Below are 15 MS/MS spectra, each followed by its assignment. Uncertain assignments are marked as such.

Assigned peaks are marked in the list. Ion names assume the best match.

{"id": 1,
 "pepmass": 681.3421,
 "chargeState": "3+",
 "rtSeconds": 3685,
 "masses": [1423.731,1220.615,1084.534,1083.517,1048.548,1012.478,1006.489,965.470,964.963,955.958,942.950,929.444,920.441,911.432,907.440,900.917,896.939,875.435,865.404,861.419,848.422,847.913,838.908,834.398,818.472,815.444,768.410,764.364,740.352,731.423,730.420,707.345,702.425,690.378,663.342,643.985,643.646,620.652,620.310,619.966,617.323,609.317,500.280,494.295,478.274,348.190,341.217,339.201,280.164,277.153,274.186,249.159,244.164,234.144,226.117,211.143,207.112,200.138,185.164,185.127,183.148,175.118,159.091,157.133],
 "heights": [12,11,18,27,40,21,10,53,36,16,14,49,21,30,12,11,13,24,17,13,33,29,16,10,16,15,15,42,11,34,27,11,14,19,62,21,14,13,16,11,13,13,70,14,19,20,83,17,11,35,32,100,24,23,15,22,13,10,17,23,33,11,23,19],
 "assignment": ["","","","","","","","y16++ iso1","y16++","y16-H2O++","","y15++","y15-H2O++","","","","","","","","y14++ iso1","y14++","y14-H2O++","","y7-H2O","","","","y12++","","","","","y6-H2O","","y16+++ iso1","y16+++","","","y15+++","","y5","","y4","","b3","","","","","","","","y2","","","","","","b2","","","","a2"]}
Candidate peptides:
  IAYSKDFETLKVDFLSK + a potassium ion in place of a proton (+37.956 Da) (site open), probability 90%

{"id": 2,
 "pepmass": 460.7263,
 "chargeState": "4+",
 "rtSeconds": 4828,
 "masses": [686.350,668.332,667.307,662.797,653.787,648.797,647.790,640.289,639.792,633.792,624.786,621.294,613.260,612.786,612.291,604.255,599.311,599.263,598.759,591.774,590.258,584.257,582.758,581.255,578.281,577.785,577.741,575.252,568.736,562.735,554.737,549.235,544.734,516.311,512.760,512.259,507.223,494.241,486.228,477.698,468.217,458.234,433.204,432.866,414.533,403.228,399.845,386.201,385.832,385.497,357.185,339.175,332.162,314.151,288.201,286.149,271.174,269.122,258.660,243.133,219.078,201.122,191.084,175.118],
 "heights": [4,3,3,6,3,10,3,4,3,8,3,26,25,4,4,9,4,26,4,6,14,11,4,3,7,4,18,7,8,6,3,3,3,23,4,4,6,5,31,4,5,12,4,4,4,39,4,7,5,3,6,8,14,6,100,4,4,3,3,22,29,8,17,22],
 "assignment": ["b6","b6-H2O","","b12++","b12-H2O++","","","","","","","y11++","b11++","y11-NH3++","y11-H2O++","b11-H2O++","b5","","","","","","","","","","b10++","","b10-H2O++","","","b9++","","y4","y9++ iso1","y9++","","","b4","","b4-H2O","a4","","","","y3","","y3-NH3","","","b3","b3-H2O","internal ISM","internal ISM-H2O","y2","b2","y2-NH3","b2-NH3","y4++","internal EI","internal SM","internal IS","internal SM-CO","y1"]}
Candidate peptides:
  ERAEISMLEGAVLDIR plus a calcium ion in place of two protons (+37.947 Da), site not determined, probability 90%

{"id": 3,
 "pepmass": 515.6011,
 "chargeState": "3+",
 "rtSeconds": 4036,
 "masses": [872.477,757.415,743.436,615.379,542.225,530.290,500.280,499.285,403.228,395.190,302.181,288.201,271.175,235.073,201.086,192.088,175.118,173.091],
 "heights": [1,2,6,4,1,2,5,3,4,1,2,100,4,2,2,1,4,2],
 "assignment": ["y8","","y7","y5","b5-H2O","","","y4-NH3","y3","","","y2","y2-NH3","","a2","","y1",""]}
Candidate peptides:
  (fo)-AEISMLEGAVLDIR, probability 45%
  AEIS(fo)MLEGAVLDIR, probability 45%
  anything else, probability 10%

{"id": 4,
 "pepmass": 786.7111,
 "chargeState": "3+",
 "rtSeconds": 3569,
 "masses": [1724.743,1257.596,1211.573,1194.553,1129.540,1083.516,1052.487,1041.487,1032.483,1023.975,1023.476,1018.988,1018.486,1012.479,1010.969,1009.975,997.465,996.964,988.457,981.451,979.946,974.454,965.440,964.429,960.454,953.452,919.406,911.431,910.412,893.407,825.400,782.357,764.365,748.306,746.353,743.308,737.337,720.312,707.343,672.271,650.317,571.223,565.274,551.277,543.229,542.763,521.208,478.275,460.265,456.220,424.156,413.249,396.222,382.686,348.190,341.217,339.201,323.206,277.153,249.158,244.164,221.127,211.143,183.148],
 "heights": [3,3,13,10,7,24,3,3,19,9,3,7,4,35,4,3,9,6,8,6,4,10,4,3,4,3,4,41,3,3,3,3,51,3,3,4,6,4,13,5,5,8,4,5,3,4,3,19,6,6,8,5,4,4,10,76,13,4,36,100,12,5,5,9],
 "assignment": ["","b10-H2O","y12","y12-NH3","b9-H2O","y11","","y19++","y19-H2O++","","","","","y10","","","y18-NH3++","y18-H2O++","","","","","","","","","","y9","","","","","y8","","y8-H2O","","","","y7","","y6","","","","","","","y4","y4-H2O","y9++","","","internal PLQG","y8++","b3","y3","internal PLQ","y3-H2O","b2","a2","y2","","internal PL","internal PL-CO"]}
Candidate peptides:
  YIAWPLQGW(diox)QATFGGGDHPPK, probability 45%
  YIAW(diox)PLQGWQATFGGGDHPPK, probability 40%
  anything else, probability 15%

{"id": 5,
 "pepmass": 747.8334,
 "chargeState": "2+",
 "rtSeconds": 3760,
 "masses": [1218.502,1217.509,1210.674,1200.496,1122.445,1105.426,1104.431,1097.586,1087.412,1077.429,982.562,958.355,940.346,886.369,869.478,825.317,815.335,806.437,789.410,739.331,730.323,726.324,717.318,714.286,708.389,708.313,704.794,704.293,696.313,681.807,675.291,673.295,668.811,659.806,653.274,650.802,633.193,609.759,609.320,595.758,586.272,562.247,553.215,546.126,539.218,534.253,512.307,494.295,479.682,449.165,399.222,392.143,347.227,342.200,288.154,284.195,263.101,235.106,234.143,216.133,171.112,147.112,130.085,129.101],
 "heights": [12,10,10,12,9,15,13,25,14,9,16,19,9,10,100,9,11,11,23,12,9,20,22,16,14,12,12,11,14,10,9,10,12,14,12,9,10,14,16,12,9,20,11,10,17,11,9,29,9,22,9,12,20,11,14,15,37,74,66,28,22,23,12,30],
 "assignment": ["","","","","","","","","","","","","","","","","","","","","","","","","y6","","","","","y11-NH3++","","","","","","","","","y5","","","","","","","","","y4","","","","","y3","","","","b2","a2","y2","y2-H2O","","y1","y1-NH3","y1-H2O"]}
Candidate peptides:
  DFETLKVDFLSK, carrying an iron(III) ion in place of three protons (+52.911 Da) at an undetermined site, probability 90%

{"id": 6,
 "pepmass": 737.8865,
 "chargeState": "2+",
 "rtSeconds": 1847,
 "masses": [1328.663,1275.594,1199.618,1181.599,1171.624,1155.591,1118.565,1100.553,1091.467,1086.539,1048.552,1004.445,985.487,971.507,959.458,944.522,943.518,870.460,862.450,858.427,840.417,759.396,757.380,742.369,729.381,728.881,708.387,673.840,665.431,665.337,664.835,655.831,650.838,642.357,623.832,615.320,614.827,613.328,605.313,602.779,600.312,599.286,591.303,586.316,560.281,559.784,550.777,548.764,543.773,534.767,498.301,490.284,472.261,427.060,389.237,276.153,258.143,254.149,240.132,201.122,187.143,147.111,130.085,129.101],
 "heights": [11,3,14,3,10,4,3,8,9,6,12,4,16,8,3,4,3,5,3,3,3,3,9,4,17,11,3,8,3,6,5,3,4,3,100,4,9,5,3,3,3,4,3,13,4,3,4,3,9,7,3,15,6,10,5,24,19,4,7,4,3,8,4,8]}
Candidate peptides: unassigned

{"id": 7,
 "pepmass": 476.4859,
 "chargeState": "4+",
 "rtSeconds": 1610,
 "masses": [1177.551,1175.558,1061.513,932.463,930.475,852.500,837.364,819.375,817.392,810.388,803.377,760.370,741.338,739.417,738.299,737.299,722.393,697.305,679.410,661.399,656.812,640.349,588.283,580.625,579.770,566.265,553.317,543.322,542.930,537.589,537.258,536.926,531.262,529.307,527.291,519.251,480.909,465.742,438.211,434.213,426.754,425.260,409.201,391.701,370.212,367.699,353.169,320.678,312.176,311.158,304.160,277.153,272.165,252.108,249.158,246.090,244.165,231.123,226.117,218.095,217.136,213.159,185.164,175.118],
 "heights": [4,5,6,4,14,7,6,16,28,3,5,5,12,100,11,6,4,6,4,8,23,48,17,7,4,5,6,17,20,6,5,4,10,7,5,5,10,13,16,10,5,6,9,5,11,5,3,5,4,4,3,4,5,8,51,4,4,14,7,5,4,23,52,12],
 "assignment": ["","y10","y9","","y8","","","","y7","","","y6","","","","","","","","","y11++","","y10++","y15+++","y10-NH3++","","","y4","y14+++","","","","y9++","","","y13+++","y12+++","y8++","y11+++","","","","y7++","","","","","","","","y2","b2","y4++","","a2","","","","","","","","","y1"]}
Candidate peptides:
  YIADKHNMLGGC(cam)PK(me)ER, probability 80%
  YIADKHNMLGGC(cam)PKE(me)R, probability 5%

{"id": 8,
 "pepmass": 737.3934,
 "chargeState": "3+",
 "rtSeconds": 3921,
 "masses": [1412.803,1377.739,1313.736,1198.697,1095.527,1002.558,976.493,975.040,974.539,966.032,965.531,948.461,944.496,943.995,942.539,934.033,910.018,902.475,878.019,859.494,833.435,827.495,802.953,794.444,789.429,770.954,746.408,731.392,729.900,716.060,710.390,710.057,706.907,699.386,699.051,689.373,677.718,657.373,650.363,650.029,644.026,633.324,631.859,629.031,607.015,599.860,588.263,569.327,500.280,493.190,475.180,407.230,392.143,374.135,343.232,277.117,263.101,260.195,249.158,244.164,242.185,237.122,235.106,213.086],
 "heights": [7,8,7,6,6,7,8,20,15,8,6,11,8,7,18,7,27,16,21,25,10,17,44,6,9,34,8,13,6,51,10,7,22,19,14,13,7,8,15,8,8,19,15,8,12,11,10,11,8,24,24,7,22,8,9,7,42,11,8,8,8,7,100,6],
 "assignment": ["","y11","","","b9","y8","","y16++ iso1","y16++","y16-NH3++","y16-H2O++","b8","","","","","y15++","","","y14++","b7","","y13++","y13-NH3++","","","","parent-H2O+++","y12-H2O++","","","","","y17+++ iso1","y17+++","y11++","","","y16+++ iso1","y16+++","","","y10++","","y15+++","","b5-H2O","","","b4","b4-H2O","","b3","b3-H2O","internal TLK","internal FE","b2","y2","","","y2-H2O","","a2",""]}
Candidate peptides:
  DFETLKVDFLSK(cam)LPEMLK, probability 60%
  DFETLKVDFLSKLPE(cam)MLK, probability 5%
  DFETLKVDFLSKLPEM(cam)LK, probability 5%
  anything else, probability 30%

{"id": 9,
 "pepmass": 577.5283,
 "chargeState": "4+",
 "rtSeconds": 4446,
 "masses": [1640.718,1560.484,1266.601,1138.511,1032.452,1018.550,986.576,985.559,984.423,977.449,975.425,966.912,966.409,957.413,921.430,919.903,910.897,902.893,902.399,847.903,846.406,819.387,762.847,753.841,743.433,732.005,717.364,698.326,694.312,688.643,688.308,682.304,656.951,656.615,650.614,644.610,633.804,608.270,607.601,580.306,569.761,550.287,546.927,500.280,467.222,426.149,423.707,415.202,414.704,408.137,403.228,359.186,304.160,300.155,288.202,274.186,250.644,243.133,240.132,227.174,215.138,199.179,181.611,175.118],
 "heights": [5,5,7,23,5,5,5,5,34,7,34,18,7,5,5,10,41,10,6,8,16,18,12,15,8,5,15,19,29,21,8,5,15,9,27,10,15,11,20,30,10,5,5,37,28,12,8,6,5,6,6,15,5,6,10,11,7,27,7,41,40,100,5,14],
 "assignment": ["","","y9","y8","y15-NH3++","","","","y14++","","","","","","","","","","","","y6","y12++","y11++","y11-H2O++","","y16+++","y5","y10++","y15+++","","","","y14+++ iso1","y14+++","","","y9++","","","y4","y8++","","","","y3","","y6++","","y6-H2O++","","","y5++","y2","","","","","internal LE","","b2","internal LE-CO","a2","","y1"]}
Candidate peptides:
  LLLEYLEEKYEEHLYER plus a potassium ion in place of a proton (+37.956 Da), site not determined, probability 90%

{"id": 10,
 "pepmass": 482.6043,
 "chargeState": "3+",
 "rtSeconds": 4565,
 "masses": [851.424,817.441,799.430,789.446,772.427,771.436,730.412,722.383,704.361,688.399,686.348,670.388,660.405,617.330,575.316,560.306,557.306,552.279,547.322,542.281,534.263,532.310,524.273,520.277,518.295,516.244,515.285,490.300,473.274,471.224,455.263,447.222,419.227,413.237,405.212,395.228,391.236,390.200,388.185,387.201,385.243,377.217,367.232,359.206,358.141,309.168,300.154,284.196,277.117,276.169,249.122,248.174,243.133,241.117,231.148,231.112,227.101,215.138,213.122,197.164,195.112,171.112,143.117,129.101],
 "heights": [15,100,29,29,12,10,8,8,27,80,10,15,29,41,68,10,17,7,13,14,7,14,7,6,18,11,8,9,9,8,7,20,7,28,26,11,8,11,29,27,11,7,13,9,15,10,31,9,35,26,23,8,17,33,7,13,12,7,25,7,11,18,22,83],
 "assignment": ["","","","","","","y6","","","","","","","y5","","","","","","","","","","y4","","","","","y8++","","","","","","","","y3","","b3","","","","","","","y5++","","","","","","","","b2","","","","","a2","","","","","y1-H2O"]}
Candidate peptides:
  (+26)-VDFLSKLPEMLK, probability 35%
  anything else, probability 65%

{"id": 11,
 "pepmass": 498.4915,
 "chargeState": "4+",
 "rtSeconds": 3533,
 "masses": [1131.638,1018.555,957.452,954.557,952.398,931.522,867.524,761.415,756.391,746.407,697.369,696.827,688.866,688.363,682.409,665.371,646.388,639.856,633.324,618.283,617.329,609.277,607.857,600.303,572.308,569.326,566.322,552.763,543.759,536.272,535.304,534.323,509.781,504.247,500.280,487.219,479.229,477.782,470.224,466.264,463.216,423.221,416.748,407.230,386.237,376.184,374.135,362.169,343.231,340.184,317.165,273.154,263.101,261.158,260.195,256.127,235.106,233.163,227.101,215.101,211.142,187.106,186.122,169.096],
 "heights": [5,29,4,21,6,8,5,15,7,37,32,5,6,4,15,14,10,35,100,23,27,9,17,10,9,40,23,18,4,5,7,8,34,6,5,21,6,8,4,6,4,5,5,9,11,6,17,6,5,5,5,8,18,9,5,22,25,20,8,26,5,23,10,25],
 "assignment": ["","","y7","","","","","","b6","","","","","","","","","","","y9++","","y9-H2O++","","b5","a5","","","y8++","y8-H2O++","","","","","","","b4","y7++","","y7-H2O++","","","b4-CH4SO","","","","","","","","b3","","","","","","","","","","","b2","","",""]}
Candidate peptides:
  LPEM(ox)LK(fo)MFEDRLC(cam)HK, probability 40%
  anything else, probability 60%

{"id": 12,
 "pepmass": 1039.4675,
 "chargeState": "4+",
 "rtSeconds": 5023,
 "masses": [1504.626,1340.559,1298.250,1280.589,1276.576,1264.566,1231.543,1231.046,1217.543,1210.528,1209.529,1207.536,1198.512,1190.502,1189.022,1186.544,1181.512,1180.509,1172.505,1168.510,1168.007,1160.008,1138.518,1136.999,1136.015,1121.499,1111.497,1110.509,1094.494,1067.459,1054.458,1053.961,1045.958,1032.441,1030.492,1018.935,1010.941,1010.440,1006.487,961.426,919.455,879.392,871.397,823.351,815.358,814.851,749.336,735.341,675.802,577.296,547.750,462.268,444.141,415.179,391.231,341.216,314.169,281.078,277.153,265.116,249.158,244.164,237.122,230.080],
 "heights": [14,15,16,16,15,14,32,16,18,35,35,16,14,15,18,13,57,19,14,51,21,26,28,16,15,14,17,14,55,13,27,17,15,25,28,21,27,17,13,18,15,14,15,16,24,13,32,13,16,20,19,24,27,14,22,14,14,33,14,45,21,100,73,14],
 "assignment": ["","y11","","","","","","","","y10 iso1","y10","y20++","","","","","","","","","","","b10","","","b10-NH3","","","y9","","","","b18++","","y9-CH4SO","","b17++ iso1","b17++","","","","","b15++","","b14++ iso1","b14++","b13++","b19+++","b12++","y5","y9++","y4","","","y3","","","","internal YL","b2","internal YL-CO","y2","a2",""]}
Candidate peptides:
  TYLNGDHVTHPDFMLYDALDVVLYMDPM(ox)C(cam)LDAFPK with a sodium ion in place of a proton (+21.982 Da); the site is not settled, probability 40%
  anything else, probability 60%

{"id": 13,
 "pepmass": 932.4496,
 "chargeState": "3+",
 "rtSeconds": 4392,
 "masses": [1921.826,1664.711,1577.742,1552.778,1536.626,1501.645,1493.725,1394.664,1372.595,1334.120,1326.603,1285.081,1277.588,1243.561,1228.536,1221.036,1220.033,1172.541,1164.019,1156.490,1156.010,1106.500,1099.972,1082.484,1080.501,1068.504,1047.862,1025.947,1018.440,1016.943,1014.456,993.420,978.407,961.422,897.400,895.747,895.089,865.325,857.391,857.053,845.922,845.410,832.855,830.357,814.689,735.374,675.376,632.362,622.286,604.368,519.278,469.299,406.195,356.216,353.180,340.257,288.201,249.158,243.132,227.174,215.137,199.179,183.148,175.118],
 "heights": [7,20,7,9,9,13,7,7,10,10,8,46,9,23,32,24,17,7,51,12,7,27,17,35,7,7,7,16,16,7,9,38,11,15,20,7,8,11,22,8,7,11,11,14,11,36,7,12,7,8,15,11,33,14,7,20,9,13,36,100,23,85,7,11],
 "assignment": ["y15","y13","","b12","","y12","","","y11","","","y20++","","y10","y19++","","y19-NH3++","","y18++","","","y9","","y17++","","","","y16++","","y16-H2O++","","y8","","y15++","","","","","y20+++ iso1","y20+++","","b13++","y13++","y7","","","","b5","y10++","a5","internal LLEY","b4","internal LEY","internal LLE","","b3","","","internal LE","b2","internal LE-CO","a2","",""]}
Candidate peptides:
  LLLEYLEEKYEEHLYERDEGD(-h2o)K, probability 30%
  LLLEYLEEKYEEHLYERD(-h2o)EGDK, probability 30%
  LLLEYLEEKYEEHLYE(-h2o)RDEGDK, probability 15%
  LLLEYLEEKYEEHLYERDE(-h2o)GDK, probability 15%

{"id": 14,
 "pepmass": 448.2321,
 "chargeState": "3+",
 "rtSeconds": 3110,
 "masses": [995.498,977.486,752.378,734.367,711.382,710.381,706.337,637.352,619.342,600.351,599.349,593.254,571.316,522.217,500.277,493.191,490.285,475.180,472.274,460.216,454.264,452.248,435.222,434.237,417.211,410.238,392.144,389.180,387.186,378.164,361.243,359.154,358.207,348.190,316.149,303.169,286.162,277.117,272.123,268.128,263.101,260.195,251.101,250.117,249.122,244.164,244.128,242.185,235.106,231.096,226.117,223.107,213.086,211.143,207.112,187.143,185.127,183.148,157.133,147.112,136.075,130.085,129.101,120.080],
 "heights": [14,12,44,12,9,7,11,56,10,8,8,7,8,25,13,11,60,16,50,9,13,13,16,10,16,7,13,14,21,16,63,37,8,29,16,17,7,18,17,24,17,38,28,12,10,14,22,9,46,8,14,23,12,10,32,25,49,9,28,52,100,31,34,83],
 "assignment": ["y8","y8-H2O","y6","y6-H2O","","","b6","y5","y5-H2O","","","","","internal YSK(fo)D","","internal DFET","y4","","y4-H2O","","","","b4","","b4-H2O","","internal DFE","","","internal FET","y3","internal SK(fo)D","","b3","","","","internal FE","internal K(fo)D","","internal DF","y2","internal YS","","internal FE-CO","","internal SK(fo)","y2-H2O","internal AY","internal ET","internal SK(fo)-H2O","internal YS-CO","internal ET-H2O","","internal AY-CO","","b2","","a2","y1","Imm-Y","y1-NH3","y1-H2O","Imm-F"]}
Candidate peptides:
  IAYSK(fo)DFETLK, probability 90%
Modifications: formylation on K5

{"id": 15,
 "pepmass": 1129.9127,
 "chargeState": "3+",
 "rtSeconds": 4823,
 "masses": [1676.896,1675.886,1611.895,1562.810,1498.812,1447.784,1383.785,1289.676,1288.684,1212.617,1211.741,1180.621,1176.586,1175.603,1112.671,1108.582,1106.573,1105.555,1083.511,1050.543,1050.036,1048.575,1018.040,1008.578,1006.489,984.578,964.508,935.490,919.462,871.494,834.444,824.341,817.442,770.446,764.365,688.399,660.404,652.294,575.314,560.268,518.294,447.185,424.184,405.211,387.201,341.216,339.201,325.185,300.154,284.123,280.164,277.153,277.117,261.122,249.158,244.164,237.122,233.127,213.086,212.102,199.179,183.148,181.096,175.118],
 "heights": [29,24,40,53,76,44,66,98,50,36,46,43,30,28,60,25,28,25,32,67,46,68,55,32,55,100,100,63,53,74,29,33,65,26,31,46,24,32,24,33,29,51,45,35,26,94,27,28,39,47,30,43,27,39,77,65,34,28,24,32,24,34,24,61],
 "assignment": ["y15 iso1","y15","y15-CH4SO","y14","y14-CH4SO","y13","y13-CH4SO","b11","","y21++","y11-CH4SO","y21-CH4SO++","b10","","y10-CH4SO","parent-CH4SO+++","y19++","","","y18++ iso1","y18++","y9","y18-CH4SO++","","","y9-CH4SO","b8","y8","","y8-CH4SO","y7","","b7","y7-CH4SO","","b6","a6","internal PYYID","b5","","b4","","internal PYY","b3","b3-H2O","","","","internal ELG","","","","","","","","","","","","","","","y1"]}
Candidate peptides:
  KFELGLEFPN(deam)LPYYIDGDVKLTQSM(ox)AIIR, probability 95%
Modifications: deamidation on N10 and oxidation on M25

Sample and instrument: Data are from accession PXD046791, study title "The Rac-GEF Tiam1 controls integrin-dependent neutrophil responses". organism=Mus musculus. The sample: material: neutrophils; treatment: fMLP; bait GST-Rac1-G15A; extract: GST-Rac1-G15A pull-down, high-pH reversed-phase fractions. The proteins underwent trypsin digestion. The spectra come from Orbitrap Fusion Lumos, and fragmentation was by HCD.